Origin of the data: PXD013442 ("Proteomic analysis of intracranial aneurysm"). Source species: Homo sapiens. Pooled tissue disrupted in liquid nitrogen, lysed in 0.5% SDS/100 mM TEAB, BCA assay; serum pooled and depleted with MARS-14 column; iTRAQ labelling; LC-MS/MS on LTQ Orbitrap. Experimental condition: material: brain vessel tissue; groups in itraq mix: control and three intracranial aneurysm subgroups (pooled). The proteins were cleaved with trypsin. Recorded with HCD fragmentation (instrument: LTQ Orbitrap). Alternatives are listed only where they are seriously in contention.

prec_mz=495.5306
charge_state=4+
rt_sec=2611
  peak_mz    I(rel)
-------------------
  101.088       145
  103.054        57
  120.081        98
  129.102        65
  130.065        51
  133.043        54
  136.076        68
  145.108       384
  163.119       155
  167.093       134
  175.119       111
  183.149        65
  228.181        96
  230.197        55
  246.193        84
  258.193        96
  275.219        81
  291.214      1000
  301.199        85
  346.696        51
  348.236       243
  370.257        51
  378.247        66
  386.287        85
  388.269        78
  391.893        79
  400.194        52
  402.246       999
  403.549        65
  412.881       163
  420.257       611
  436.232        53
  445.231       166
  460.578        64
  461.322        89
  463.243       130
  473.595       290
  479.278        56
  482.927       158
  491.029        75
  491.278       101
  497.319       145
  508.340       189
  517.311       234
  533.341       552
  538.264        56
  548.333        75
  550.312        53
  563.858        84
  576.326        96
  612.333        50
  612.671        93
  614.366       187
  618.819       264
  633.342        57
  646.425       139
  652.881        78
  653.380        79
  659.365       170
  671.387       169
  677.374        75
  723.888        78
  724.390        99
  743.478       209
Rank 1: LK[+144.1021]EC[+57.0215]C[+57.0215]EK[+144.1021]PLLEK[+144.1021]
Reliability: 99%
Molecular formula: C78[13C]9H151N20[15N]3O24S2
Bonds covered: 8 of 11
Protein: Albumin (ALB, P02768)
Residues whose order the peaks leave open: L1-K2, E3-C4, C5-E6
Ion assignments: 291.214 = y1 +K[+144.1021], 420.257 = y2 +E, 533.341 = y3 +L, 646.425 = y4 +L, 743.478 = y5 +P, 508.340 = y6++ +K[+144.1021], 652.881 = y8++ +C[+57.0215]E, 386.287 = b2 +LK[+144.1021], 618.819 = b7++, 412.881 = b7+++, 445.231 = b8+++ +P, 723.888 = b9++ +L, 482.927 = b9+++, 402.246 = y2-H2O, 563.858 = y7-H2O++, 497.319 = b3-H2O, 491.029 = prec-H2O++++, 491.278 = prec-NH3++++, 370.257 = internal K[+144.1021]P, 133.043 = C(cam) immonium, 145.108 = tag ion, 653.380 = y8++ isotope, 724.390 = b9++ isotope